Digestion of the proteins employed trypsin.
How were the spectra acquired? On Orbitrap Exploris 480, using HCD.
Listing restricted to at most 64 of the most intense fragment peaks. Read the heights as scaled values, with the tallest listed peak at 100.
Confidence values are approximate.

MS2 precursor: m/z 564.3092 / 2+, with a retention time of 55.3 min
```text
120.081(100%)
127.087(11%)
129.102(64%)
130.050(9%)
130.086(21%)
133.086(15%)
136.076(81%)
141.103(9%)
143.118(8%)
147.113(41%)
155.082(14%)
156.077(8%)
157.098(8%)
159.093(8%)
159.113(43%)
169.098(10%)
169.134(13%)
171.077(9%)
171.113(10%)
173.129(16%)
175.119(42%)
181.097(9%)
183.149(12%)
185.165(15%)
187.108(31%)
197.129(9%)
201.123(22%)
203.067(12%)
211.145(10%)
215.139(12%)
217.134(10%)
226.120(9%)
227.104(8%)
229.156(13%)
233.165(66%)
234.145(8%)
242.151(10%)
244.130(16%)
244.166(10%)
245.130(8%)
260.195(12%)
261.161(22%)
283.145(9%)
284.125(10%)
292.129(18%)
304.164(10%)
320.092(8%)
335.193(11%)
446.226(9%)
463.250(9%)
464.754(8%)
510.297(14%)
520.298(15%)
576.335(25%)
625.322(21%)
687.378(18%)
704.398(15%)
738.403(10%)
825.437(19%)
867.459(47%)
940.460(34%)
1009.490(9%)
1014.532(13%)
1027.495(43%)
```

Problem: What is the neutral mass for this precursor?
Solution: The neutral mass is 1126.604 Da, from (m/z − 1.00728) × 2.

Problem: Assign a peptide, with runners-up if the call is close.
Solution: LFYQLQTSK (confident, 99%)

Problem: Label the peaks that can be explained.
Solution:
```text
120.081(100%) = immonium F
127.087(11%) = ?
129.102(64%) = y(1)-H2O
130.050(9%) = ?
130.086(21%) = y(1)-NH3
133.086(15%) = ?
136.076(81%) = immonium Y
141.103(9%) = ?
143.118(8%) = ?
147.113(41%) = y(1)
155.082(14%) = ?
156.077(8%) = ?
157.098(8%) = ?
159.093(8%) = ?
159.113(43%) = ?
169.098(10%) = ?
169.134(13%) = ?
171.077(9%) = ?
171.113(10%) = ?
173.129(16%) = ?
175.119(42%) = ?
181.097(9%) = ?
183.149(12%) = ?
185.165(15%) = ?
187.108(31%) = ?
197.129(9%) = ?
201.123(22%) = ?
203.067(12%) = ?
211.145(10%) = ?
215.139(12%) = ?
217.134(10%) = ?
226.120(9%) = ?
227.104(8%) = ?
229.156(13%) = ?
233.165(66%) = a(2)
234.145(8%) = y(2)
242.151(10%) = ?
244.130(16%) = ?
244.166(10%) = ?
245.130(8%) = ?
260.195(12%) = ?
261.161(22%) = b(2)
283.145(9%) = ?
284.125(10%) = ?
292.129(18%) = ?
304.164(10%) = ?
320.092(8%) = ?
335.193(11%) = y(3)
446.226(9%) = y(4)-NH3
463.250(9%) = y(4)
464.754(8%) = ?
510.297(14%) = ?
520.298(15%) = ?
576.335(25%) = y(5)
625.322(21%) = ?
687.378(18%) = y(6)-NH3
704.398(15%) = y(6)
738.403(10%) = ?
825.437(19%) = ?
867.459(47%) = y(7)
940.460(34%) = ?
1009.490(9%) = ?
1014.532(13%) = y(8)
1027.495(43%) = ?
```
Probably co-isolated: VSDSIDSYIK (2+, m/z 563.79): b(2) 187.108, y(2) 260.195, y(5) 625.322, y(6) 738.403, y(7) 825.437, y(8) 940.460, y(9) 1027.495